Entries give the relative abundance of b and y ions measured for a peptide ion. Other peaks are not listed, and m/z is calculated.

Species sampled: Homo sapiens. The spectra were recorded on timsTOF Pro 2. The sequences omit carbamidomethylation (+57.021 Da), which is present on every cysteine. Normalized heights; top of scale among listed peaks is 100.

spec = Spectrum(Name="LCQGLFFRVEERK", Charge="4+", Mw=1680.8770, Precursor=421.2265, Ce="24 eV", MZ=np.array([274.122,303.214,402.181,432.257,459.202,482.272,555.806,561.299,561.300,612.348,640.859,660.367,704.888]), I=np.array([25,18,8,27,23,100,55,17,18,39,22,17,26]), annotation=["b2","y2","b3","y3","b4","y7^2","y8^2","y4","b9^2","y9^2","y10^2","y5","y11^2"])

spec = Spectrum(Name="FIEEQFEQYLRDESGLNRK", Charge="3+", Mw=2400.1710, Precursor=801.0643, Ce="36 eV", MZ=np.array([261.160,337.701,390.202,402.222,537.786,587.362,594.328,647.304,674.394,675.860,739.889,803.437,804.410,864.399,877.945,918.464,941.974,1006.495,1051.473,1071.016,1127.559,1128.040,1214.536]), I=np.array([36,73,47,60,45,32,45,22,5,14,67,10,49,65,41,15,48,51,31,100,32,32,22]), annotation=["b2","y6^2","b3","y7^2","y9^2","y5","y10^2","b5","y6","y11^2","y12^2","y7","y13^2","b13^2","y14^2","y8","y15^2","y16^2","b8","y17^2","y18^2","b18^2","b9"])

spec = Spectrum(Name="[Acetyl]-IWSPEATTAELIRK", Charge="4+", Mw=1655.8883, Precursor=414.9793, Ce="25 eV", MZ=np.array([303.214,342.181,416.298,529.382,658.364,658.425,729.462]), I=np.array([100,83,51,91,98,29,60]), annotation=["y2","b2","y3","y4","y12^2","y5","y6"])

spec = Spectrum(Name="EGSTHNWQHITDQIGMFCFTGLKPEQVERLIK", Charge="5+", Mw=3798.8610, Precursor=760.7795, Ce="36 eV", MZ=np.array([443.279,529.382,539.228,556.327,595.771,646.294,658.425,676.917,703.808,705.427,755.951,757.493,767.837,812.332,824.379,829.485,852.890,885.552,909.501,918.410,940.391,983.035,991.944,1014.594,1048.555,1071.960,1077.066,1077.450,1111.647,1133.608,1145.494,1190.534,1197.637,1406.608,1409.848,1534.667]), I=np.array([63,23,66,9,47,25,24,38,36,100,27,15,55,18,30,30,53,25,4,39,22,37,37,9,21,21,25,8,27,32,23,22,30,19,18,29]), annotation=["y7^2","y4","b9^2","y9^2","b10^2","b11^2","y5","y11^2","b12^2","y12^2","y13^2","y6","b13^2","b7","b14^2","y14^2","b15^2","y7","y15^2","b16^2","b8","y16^2","b17^2","y8","y17^2","b18^2","y18^2","b9","y9","y19^2","b19^2","b10","y20^2","b12","y12","b13"])

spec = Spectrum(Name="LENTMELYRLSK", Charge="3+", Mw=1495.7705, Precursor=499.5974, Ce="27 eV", MZ=np.array([347.229,570.808,627.829,666.393,692.350,718.308,779.477,908.520,1039.560]), I=np.array([44,54,75,25,100,43,41,37,35]), annotation=["y3","y9^2","y10^2","y5","y11^2","b6","y6","y7","y8"])

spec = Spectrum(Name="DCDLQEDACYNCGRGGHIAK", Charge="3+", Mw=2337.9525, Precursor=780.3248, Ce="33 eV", MZ=np.array([276.065,391.092,398.233,478.248,504.176,535.270,582.336,616.801,632.234,696.817,732.335,761.277,789.849,795.458,854.370,876.304,879.319,918.399,947.341,955.489,974.941,1004.870,1032.455,1061.412,1069.532,1096.931,1107.372,1270.435,1392.626,1544.509]), I=np.array([40,100,28,17,64,16,6,16,27,7,17,40,25,16,85,22,22,100,11,4,46,20,49,19,9,16,5,13,4,4]), annotation=["b2","b3","y8^2","y9^2","b4","y10^2","y6","y11^2","b5","y12^2","y13^2","b6","y14^2","y8","y15^2","b7","b14^2","y16^2","b8","y9","y17^2","b17^2","y18^2","b18^2","y10","b19^2","b9","b10","y12","b12"])

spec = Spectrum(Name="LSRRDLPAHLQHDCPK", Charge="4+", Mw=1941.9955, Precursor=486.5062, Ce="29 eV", MZ=np.array([244.166,371.222,419.748,517.745,523.796,580.338,628.353,644.368,656.282,741.437,770.411,784.341,897.425,909.526]), I=np.array([41,83,53,100,94,13,34,62,63,36,64,22,30,29]), annotation=["y2","b6^2","b7^2","y8^2","b9^2","b10^2","b5","b11^2","y5","b6","b13^2","y6","y7","b8"])